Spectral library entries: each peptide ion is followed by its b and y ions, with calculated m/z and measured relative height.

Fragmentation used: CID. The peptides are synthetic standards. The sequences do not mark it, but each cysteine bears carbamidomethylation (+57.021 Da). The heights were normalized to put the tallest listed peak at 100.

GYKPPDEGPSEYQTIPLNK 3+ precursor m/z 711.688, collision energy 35
221.092 1 b2
236.150 1 y4++
261.156 4 y2
272.150 1 b5++
343.216 1 y6++
349.187 6 b3
374.240 1 y3
394.185 1 b7++
407.245 2 y7++
446.240 1 b4
471.222 100 b9++
471.293 100 y4
488.777 3 y8++
514.738 1 b10++
553.298 1 y9++
579.259 3 b11++
584.377 11 y5
596.814 1 y10++
645.340 4 y11++
658.320 4 b6
660.791 5 b12++
673.851 5 y12++
685.424 20 y6
724.820 2 b13++
738.372 3 y13++
775.344 5 b14++
787.362 4 b7
813.483 15 y7
831.886 41 b15++
844.384 4 b8
844.412 4 y15++
880.412 1 b16++
892.939 45 y16++
936.954 3 b17++
941.436 1 b9
956.986 7 y17++
976.546 10 y8
993.976 2 b18++
1028.468 2 b10
1038.518 1 y18++
1105.589 2 y9
1157.511 6 b11
1192.621 6 y10
1289.674 1 y11
1320.574 4 b12
1448.633 1 b13
1662.765 1 b15

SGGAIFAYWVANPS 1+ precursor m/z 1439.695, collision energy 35
533.272 1 b6
604.309 1 b7
673.330 2 y6
767.372 4 b8
836.394 2 y7
907.431 8 y8
953.452 9 b9
1052.520 21 b10
1054.499 1 y9
1123.557 15 b11
1167.583 1 y10
1237.600 100 b12
1295.642 1 y12
1334.653 4 b13
1352.663 1 y13

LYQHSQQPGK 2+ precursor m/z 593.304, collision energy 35
204.134 8 y2
277.155 10 b2
301.187 89 y3
315.156 2 b5++
322.672 2 y6++
379.185 1 b6++
391.201 6 y7++
405.213 12 b3
429.246 9 y4
455.230 18 y8++
491.741 1 b8++
520.251 5 b9++
536.762 33 y9++
542.272 19 b4
557.304 18 y5
629.304 13 b5
644.336 63 y6
757.363 19 b6
781.395 92 y7
885.421 100 b7
909.454 27 y8
982.474 1 b8
1039.496 13 b9
1072.517 2 y9

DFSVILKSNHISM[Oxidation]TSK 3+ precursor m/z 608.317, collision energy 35
234.145 1 y2
263.103 8 b2
285.134 1 y5++
335.193 1 y3
341.676 1 y6++
350.135 6 b3
402.237 1 b7++
410.205 3 y7++
449.203 3 b4
467.227 1 y8++
482.228 2 y4
510.743 7 y9++
562.287 7 b5
569.260 19 y5
571.304 15 b10++
574.790 17 y10++
627.846 5 b11++
631.332 24 y11++
671.362 2 b12++
675.371 3 b6
682.344 10 y6
687.874 77 y12++
737.408 22 y13++
780.924 100 y14++
795.403 2 b14++
803.466 11 b7
819.403 3 y7
838.919 4 b15++
854.459 2 y15++
890.498 1 b8
933.446 1 y8
1004.541 2 b9
1020.478 4 y9
1141.600 1 b10
1148.573 1 y10
1254.684 1 b11
1261.657 1 y11

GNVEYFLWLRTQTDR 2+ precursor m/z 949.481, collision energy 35
271.140 1 b3
290.146 2 y2
391.194 3 y3
400.183 2 b4
445.246 1 y7++
519.252 4 y4
538.286 3 y8++
563.246 2 b5
594.828 6 y9++
620.300 22 y5
668.362 5 y10++
690.359 1 b11++
710.314 4 b6
749.894 100 y11++
754.388 1 b12++
776.401 1 y6
814.415 6 y12++
823.398 4 b7
862.426 1 b14++
863.949 11 y13++
889.485 2 y7
920.971 5 y14++
1009.478 5 b8
1075.564 2 y8
1122.562 3 b9
1188.648 1 y9
1278.663 14 b10
1335.717 1 y10
1379.711 3 b11
1498.780 1 y11
1507.769 5 b12
1608.817 2 b13
1627.823 2 y12
1723.844 71 b14
1726.891 4 y13

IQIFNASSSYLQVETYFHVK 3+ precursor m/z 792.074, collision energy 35
242.150 4 b2
347.190 1 y5++
355.234 3 b3
383.240 1 y3
462.235 1 y7++
502.302 1 b4
511.769 1 y8++
530.309 2 y4
575.798 1 y9++
616.345 1 b5
632.340 1 y10++
687.382 2 b6
693.372 2 y5
713.872 2 y11++
757.388 5 y12++
774.414 10 b7
794.420 1 y6
800.904 1 y13++
844.420 14 y14++
861.446 1 b8
879.938 9 y15++
923.462 4 y7
936.960 15 y16++
948.479 1 b9
1022.531 3 y8
1065.021 1 b18++
1067.036 100 y18++
1111.542 1 b10
1114.555 1 b19++
1131.066 1 y19++
1150.589 1 y9
1224.626 1 b11
1263.673 1 y10
1352.684 1 b12
1426.737 1 y11
1451.753 1 b13
1513.769 1 y12
1600.801 1 y13
1687.833 1 y14
1758.870 1 y15

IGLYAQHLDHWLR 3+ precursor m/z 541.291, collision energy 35
171.113 2 b2
175.119 1 y1
284.197 4 b3
288.203 1 y2
306.174 3 y4++
363.688 1 y5++
392.211 1 b7++
420.230 2 y6++
447.260 4 b4
448.753 1 b8++
474.282 2 y3
488.759 5 y7++
506.267 1 b9++
518.297 1 b5
552.789 2 y8++
574.796 1 b10++
588.307 19 y9++
611.341 3 y4
646.356 1 b6
667.836 1 b11++
669.839 45 y10++
724.378 1 b12++
726.368 46 y5
726.381 46 y11++
754.891 100 y12++
783.415 1 b7
839.452 2 y6
896.499 1 b8
976.511 1 y7
1011.526 1 b9
1104.570 1 y8
1148.585 1 b10
1175.607 1 y9
1334.664 1 b11

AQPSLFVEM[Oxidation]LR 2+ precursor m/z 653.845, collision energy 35
200.103 4 b2
288.203 1 y2
297.156 1 b3
384.188 1 b4
435.238 1 y3
462.255 1 y7++
497.272 3 b5
505.771 1 y8++
554.297 100 y9++
564.281 4 y4
618.326 1 y10++
644.340 5 b6
663.349 3 y5
743.409 3 b7
810.418 9 y6
872.451 1 b8
923.502 2 y7
1010.534 1 y8
1019.487 1 b9
1107.587 38 y9
1132.571 1 b10

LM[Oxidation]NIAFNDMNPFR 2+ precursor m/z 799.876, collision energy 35
261.127 5 b2
322.187 1 y2
375.170 14 b3
390.179 1 y6++
419.240 34 y3
447.200 1 y7++
488.254 23 b4
520.735 1 y8++
533.283 17 y4
556.253 1 y9++
559.291 11 b5
664.324 12 y5
669.817 4 y11++
706.359 10 b6
743.334 7 y12++
779.350 10 y6
820.402 4 b7
893.393 33 y7
935.429 7 b8
1040.462 45 y8
1066.470 7 b9
1111.499 100 y9
1180.513 25 b10
1224.583 9 y10
1277.565 1 b11
1338.626 25 y11
1424.634 5 b12
1485.661 1 y12